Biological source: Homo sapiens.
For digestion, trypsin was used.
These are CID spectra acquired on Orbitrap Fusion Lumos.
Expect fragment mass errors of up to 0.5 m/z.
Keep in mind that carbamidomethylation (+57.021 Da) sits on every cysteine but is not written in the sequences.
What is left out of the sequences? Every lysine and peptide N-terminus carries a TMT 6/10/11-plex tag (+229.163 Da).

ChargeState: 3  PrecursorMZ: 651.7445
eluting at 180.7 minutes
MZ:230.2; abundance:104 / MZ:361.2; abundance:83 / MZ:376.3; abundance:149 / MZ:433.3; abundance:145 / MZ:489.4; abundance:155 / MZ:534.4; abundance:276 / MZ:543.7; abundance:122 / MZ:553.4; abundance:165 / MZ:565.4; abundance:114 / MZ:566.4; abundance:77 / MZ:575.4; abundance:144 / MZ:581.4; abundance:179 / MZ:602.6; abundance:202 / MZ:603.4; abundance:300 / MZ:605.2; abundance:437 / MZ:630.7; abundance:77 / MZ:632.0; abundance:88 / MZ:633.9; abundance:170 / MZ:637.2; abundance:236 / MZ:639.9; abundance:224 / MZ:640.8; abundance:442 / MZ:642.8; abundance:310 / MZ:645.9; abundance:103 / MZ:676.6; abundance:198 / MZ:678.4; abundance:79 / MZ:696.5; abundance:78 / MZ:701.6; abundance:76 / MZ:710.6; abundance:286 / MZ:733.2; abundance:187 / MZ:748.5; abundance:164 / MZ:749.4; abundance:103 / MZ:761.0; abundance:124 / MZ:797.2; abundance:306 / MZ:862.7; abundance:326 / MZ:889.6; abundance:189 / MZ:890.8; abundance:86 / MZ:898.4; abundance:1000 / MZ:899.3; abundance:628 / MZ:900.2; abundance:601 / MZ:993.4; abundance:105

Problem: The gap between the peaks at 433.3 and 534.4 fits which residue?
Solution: A difference of 101.1 is observed; it matches threonine (T), residue mass 101.0.

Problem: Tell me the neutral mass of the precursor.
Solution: It comes to 1952.212 Da, via (m/z − 1.00728) × 3.

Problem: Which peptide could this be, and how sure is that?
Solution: {"MQIFVKTLTGK": "high, 99%"}

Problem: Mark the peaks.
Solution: 376.3 y1, 433.3 y2, 534.4 y3, 748.5 y5, 553.4 y6^2, 676.6 y8^2, 733.2 y9^2, 797.2 y10^2, 361.2 b1, 710.6 b8^2, 761.0 b9^2, 701.6 b8-H2O^2, 489.4 b2 or y9^3, 603.4 b6^2 or y7^2

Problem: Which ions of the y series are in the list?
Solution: y1, y2, y3, y5, y6, y8, y9 and y10.

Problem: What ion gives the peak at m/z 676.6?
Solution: The ion y8^2 gives the peak at m/z 676.6; it corresponds to the last 8 residues (FVKTLTGK), charge 2+.